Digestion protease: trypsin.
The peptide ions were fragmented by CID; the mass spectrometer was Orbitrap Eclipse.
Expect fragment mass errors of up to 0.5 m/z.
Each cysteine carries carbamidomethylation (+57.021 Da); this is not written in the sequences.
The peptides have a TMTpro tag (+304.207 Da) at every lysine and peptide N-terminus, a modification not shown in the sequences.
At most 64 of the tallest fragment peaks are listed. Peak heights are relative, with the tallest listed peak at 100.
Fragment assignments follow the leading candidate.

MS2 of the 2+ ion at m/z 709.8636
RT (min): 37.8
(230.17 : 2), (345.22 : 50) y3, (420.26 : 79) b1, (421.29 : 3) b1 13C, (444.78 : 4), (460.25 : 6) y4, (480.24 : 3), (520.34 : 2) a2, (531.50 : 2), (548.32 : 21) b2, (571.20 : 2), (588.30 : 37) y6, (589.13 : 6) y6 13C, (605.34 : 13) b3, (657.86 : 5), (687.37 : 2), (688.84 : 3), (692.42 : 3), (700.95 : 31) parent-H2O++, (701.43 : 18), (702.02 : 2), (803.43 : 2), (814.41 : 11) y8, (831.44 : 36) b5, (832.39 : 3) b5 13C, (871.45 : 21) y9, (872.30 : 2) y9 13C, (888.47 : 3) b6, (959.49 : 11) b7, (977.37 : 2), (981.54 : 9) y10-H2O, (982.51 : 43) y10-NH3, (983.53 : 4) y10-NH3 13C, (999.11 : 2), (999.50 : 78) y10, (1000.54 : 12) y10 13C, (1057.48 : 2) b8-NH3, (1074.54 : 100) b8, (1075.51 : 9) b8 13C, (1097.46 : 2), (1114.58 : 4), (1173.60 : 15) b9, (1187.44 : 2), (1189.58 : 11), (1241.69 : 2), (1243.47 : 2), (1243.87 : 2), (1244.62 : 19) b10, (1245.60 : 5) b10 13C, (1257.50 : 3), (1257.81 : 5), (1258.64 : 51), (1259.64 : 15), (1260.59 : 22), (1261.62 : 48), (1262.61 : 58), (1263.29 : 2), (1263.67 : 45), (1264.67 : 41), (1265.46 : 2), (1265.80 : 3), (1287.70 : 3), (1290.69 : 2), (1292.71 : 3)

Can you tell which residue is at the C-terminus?
Residue: arginine (R).

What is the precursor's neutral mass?
1417.713 Da = 2 × (m/z − 1.00728).

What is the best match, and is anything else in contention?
{"DQGPEGADVAR": "99%"}